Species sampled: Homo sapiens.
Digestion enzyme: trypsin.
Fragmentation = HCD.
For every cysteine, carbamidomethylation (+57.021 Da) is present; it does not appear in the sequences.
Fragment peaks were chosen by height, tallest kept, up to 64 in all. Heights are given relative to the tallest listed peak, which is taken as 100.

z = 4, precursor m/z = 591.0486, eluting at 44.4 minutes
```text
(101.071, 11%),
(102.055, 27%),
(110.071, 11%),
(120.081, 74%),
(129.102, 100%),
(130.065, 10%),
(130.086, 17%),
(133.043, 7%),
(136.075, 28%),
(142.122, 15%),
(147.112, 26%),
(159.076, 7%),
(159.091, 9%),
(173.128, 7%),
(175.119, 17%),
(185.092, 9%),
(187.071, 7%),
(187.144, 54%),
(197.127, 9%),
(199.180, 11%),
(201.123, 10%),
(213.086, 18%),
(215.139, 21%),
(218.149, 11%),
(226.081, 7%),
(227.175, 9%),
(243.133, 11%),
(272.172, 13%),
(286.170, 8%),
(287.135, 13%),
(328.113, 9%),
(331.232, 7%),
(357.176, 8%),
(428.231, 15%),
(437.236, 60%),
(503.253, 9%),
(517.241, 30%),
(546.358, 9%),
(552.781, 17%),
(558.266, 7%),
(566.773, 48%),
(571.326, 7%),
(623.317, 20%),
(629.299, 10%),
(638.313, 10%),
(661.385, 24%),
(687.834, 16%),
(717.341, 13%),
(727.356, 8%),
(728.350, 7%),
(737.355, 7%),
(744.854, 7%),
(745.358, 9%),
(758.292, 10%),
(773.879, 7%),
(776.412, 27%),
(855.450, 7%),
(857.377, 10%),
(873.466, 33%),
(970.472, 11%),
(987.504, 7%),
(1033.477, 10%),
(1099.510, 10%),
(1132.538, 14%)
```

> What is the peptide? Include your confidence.
  FKESHFQEVLENPDDSKLAK (very high)

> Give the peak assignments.
101.071: imm(Q), 102.055: imm(E), 110.071: imm(H), 120.081: imm(F), 129.102: y1-H2O+, 130.086: y1-NH3+, 147.112: y1+, 185.092: internal-PD-CO, 201.123: y2-NH3+, 213.086: internal-PD, 215.139: internal-LE-CO, 218.149: y2+, 243.133: internal-LE, 328.113: internal-PDD, 331.232: y3+, 357.176: internal-QEV, 428.231: y8-H2O++, 437.236: y8++, 517.241: b8++, 546.358: y5+, 566.773: b9++, 623.317: b10++, 629.299: b5+, 661.385: y6+, 687.834: b11++, 744.854: b12++, 745.358: b12++ iso1, 776.412: y7+, 855.450: y8-H2O+, 873.466: y8+, 970.472: y9-NH3+, 987.504: y9+, 1033.477: b8+, 1132.538: b9+

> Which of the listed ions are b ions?
b5, b8, b9, b10, b11 and b12.